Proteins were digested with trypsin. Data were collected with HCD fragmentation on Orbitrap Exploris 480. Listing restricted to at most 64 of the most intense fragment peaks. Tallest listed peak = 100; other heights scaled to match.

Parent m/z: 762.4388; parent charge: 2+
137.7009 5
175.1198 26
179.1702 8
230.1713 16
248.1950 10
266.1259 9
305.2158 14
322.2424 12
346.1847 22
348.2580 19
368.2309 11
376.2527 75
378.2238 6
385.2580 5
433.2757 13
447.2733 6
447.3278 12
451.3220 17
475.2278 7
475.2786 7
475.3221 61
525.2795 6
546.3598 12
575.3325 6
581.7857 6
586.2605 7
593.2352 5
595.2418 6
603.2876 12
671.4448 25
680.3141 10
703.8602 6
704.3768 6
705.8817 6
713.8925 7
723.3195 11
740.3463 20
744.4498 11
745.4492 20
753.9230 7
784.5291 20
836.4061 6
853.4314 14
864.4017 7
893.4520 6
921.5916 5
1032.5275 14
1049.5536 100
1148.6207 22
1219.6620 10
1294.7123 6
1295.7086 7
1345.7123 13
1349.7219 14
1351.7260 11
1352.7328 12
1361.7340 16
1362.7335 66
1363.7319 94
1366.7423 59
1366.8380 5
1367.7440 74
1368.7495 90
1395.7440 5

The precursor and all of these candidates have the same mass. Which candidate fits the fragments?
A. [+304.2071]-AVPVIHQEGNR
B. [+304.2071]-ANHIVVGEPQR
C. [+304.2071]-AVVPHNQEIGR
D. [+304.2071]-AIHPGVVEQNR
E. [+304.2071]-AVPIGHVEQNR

A: [+304.2071]-AVPVIHQEGNR. Matches among the b and y ions: 14 for A, 3 for B, 8 for C, 3 for D and 6 for E.

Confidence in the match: near certain
Labelled peaks:
y1	175.1198
HQ internal	266.1259
whole tag	305.2158
y3	346.1847
a1	348.2580
b1	376.2527
PVIH internal	447.2733
a2	447.3278
y4	475.2278
b2	475.3221
y9^2	525.2795
PVIHQ internal	575.3325
y5-17	586.2605
y5	603.2876
b4	671.4448
PVIHQE internal	704.3768
y6-17	723.3195
y6	740.3463
precursor-17^2	753.9230
b5	784.5291
y7-17	836.4061
y7	853.4314
b6	921.5916
y9-17	1032.5275
y9	1049.5536
y10	1148.6207